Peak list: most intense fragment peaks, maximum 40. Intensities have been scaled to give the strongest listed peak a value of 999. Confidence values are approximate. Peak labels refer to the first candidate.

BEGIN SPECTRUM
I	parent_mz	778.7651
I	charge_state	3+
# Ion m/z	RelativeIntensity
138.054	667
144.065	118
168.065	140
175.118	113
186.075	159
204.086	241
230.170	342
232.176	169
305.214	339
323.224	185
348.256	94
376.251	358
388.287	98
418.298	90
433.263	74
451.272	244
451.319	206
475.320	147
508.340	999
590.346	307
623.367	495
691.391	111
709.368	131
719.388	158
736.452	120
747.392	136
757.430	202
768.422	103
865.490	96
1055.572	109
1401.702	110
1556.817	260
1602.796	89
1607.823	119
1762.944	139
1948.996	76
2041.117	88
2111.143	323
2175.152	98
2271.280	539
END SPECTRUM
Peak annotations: y(1) +K[TMTpro] 451.319; y(2) +G 508.340; y(3) +N[Deamidated] 623.367; y(4) +L 736.452; y(5) +E 865.490; b(1) +[TMTpro]-A 376.251; b(2) +V 475.320; b(3) +D 590.346; b(4) +E 719.388; b(11)-CH4SO 1762.944; a(1) 348.256; a(4) 691.391; precursor-CH4SO+++ 757.430; whole tag 305.214
ID: [TMTpro]-AVDEM[Oxidation]NGK[TMTpro]ELN[Deamidated]GK[TMTpro] - 99%
Precursor error: +0.7 ppm
Backbone bonds with an ion: 9 of 12
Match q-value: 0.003
Measured neutral mass: 2333.273 Da

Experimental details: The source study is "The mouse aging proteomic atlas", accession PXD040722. The sample was taken from Mus musculus. Sample conditions: strain: C57BL/6J; genotype: wild type; mixed in run: ages 6, 15, 24 and 30 months. Proteolysis: trypsin. MS instrument: Orbitrap Fusion Lumos.